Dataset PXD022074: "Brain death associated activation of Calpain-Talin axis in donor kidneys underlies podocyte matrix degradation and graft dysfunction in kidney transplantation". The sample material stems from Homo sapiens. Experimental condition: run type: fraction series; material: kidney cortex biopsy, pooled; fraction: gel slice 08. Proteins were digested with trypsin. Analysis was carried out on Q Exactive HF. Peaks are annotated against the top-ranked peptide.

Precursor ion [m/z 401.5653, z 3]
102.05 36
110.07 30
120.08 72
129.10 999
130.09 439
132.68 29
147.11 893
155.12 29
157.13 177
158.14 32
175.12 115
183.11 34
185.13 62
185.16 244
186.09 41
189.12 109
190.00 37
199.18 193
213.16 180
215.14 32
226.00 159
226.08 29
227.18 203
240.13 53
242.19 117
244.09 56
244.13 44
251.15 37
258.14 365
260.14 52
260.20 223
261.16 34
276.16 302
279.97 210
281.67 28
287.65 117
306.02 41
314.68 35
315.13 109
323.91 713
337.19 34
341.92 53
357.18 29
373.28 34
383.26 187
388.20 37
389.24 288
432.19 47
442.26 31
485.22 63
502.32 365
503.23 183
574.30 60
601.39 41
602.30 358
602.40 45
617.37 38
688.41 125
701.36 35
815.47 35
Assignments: 102.05 is Imm-E, 129.10 is y1-H2O+, 130.09 is y1-NH3+, 147.11 is y1+, 258.14 is y2-H2O+, 276.16 is y2+, 388.20 is b4+, 389.24 is y3+, 432.19 is internal GMKD, 485.22 is b5-H2O+, 502.32 is y4+, 503.23 is b5+, 574.30 is a6+, 601.39 is y5+, 602.30 is b6+, 701.36 is b7+
Peptide matches: {"AGMKDVVLLEK": "99%"}
Molecular formula: C53H95N13O16S | Monoisotopic mass: 1201.6740 Da | Error: +0.0 ppm | Matched intensity: 51% | Backbone bonds with an ion: 7 of 10 | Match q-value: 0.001 | Measured neutral mass: 1201.674 Da | Stretches of unproven order: A1-K4